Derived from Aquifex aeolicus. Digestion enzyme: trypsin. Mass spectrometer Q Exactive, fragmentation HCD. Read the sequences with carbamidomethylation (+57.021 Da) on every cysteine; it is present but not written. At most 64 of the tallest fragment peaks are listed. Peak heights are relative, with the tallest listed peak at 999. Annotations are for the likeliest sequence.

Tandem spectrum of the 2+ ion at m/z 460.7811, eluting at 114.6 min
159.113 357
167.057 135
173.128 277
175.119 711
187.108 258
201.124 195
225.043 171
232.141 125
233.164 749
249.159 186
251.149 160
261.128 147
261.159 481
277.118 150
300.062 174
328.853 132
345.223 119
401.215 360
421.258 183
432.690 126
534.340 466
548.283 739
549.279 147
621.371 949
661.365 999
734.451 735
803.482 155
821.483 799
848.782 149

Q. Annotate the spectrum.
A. 621.371 [y(5)], 821.483 [y(7)], 734.451 [y(6)], 175.119 [y(1)], 534.340 [y(4)], 159.113 [a(2)], 173.128 [internal SL-CO], 187.108 [b(2)], 201.124 [internal SL], 421.258 [y(3)], 803.482 [y(7)-H2O]

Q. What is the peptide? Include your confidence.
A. VSLSLVFR
Probability correct: 99%

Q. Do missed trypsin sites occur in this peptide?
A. No.

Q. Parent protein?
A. Methyltransferase type 11 domain-containing protein (aq_338, O66670), residues 107 to 114.